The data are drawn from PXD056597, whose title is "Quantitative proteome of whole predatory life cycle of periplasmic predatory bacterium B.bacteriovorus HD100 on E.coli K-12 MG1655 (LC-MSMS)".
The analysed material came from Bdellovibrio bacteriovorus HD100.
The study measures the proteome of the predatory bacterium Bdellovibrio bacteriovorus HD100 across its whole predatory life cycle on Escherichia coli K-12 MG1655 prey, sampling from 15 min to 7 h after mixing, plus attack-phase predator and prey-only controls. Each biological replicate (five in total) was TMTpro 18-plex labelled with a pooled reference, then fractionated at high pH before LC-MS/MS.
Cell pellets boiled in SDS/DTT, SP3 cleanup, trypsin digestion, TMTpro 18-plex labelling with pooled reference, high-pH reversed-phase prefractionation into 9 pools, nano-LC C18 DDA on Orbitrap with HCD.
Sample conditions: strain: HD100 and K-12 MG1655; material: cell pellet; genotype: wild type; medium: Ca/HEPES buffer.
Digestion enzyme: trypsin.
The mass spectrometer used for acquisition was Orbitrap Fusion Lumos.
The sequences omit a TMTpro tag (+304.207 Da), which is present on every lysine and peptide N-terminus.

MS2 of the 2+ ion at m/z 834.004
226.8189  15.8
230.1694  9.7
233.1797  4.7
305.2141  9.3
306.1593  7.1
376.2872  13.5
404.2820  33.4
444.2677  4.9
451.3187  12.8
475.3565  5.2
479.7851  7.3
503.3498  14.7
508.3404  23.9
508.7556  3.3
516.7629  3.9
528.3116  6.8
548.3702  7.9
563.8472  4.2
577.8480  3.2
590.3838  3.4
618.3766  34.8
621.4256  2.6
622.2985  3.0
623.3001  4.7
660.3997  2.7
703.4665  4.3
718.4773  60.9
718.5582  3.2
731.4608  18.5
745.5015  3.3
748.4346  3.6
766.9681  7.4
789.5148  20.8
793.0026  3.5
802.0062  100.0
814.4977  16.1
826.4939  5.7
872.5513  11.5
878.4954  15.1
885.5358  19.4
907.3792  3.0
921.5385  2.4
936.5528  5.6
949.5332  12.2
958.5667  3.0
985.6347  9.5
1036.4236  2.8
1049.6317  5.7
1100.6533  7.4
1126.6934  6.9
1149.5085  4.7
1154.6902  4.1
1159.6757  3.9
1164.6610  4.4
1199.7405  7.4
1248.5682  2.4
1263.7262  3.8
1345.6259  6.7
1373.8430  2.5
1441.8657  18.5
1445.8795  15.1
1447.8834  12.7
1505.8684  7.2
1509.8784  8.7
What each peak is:
305.2141  tag ion
376.2872  a1
404.2820  b1
451.3187  y1
475.3565  a2
503.3498  b2
508.3404  y2
590.3838  a3
618.3766  b3
621.4256  y3
703.4665  a4
718.4773  y4
731.4608  b4
789.5148  y5
802.0062  p-CH4SO++
814.4977  b5-CH4SO
872.5513  y6-CH4SO
878.4954  b5
885.5358  b6-CH4SO
921.5385  a6
936.5528  y6
949.5332  b6
985.6347  y7-CH4SO
1049.6317  y7
1159.6757  b8
1164.6610  y8
1263.7262  y9
Call: VVDLM(+15.99)APLGK (0.99)
Modifications: oxidation on M5 | Molecular formula: C63[13C]14H133N13[15N]4O20S | Monoisotopic mass: 1665.9985 Da | Source protein: Transcription termination factor Rho (rho, Q6MRL2) | Organism: Bdellovibrio bacteriovorus